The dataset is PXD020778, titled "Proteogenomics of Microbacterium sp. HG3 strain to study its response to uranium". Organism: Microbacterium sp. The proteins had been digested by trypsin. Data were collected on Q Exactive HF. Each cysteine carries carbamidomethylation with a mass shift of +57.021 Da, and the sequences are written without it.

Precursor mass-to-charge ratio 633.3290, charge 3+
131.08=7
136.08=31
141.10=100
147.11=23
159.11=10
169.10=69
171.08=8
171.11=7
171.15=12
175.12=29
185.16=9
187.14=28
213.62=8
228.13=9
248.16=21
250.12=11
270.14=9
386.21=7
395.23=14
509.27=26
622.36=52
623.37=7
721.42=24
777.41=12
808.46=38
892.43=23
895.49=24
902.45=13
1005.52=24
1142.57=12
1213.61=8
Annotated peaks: 141.10: b(3)-H2O++ | 622.36: y(5)+ | 808.46: y(7)+ | 509.27: y(4)+ | 895.49: y(8)+ | 721.42: y(6)+ | 147.11: y(1)+ | 248.16: y(2)+ | 395.23: y(3)+ | 902.45: b(11)+ | 228.13: int. LN | 171.11: int. IG
Possible identities:
#1 KIGNFGGGGGGTSSVLNFTK (prob. 90%)
Modified residues: none; Elemental formula: C83H132N24O27; Calculated mass: 1896.9694 Da; Matched intensity: 52%; Cleavages seen: 9 of 19; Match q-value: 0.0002